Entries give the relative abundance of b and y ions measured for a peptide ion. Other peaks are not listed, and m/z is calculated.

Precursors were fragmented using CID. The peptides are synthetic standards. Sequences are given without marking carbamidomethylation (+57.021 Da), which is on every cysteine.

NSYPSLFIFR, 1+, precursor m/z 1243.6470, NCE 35
365.146(3) = b3
435.271(3) = y3
462.198(7) = b4
582.340(15) = y4
662.314(4) = b6
695.424(35) = y5
782.456(8) = y6
809.383(14) = b7
879.509(100) = y7
922.467(9) = b8
1042.572(73) = y8
1069.535(5) = b9
1129.604(36) = y9

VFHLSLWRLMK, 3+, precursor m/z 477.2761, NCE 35
147.113(2) = y1
196.122(1) = y3(2+)
247.144(5) = b2
249.147(1) = b4(2+)
274.173(1) = y4(2+)
278.153(1) = y2
349.205(1) = b6(2+)
367.213(1) = y5(2+)
384.203(8) = b3
391.237(2) = y3
423.755(1) = y6(2+)
442.245(2) = b7(2+)
467.271(13) = y7(2+)
497.287(2) = b4
520.295(4) = b8(2+)
523.813(22) = y8(2+)
547.338(1) = y4
576.837(14) = b9(2+)
584.319(3) = b5
592.342(100) = y9(2+)
642.358(7) = b10(2+)
665.876(23) = y10(2+)
697.403(1) = b6
733.418(1) = y5
846.502(1) = y6
883.482(1) = b7
933.534(3) = y7
1039.584(1) = b8
1046.618(1) = y8
1152.668(1) = b9
1183.677(1) = y9

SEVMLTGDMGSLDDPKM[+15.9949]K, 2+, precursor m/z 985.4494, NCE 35
294.148(3) = y2
316.150(4) = b3
422.243(4) = y3
447.191(5) = b4
519.296(100) = y4
560.275(8) = b5
569.268(3) = y10(2+)
634.323(26) = y5
661.323(7) = b6
705.816(3) = y13(2+)
718.344(4) = b7
749.350(10) = y6
762.358(14) = y14(2+)
827.878(9) = y15(2+)
833.371(20) = b8
862.434(9) = y7
912.397(12) = b17(2+)
941.933(16) = y17(2+)
949.466(10) = y8
964.411(25) = b9
1006.487(16) = y9
1021.433(5) = b10
1108.465(7) = b11
1137.528(25) = y10
1221.549(6) = b12
1252.555(6) = y11
1309.576(22) = y12
1336.576(19) = b13
1410.624(18) = y13
1451.603(58) = b14
1523.708(6) = y14
1654.749(1) = y15
1676.751(1) = b16
1823.786(1) = b17

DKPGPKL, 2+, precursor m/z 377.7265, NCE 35
132.102(5) = y1
244.129(25) = b2
248.132(1) = b5(2+)
256.166(2) = y5(2+)
260.197(1) = y2
312.179(12) = b6(2+)
320.213(36) = y6(2+)
341.182(3) = b3
357.250(15) = y3
398.203(1) = b4
414.271(3) = y4
495.256(1) = b5
511.324(100) = y5
623.351(9) = b6
639.419(1) = y6